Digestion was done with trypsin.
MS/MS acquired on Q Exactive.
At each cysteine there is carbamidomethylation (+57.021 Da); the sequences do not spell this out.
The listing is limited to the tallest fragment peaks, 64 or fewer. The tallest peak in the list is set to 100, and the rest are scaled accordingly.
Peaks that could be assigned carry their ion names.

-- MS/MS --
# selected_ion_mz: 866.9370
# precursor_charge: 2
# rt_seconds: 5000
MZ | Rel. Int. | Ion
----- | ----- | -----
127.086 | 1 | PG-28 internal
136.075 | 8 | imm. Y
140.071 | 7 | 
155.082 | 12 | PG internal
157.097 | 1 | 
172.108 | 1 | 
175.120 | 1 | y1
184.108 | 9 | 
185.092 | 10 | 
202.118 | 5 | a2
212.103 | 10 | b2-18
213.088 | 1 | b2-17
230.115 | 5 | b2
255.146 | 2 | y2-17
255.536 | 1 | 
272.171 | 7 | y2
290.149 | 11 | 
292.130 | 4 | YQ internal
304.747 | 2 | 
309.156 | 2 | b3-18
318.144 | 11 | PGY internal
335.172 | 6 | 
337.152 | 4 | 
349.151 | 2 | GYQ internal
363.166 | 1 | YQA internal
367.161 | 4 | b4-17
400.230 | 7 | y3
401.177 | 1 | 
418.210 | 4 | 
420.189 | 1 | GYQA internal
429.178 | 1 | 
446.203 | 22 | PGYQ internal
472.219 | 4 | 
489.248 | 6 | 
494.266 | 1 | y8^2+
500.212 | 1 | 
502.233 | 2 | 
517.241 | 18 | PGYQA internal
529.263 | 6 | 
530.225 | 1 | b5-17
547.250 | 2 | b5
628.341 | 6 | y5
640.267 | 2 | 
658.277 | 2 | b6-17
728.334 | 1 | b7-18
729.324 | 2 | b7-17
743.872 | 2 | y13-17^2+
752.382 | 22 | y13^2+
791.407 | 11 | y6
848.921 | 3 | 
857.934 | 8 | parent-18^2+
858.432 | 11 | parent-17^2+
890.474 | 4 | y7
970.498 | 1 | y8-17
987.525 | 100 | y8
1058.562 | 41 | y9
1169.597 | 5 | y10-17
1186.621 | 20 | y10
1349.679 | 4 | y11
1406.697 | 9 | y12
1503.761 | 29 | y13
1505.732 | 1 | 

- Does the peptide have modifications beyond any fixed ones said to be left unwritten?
  No, none to report.

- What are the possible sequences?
  QTPGYQAPVYVEQPR
Posterior probability: 0.99
Alternative assignments: nothing close

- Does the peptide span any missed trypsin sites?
  No missed sites.

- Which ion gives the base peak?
  The annotation at m/z 987.525 is y8, which stands for the last 8 residues (PVYVEQPR), charge 1+.

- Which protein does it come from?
  DNA/RNA-binding protein Alba-like domain-containing protein (SHCRBa_119_J13_F_480, A0A059Q012, Saccharum hybrid), residues 120 to 134.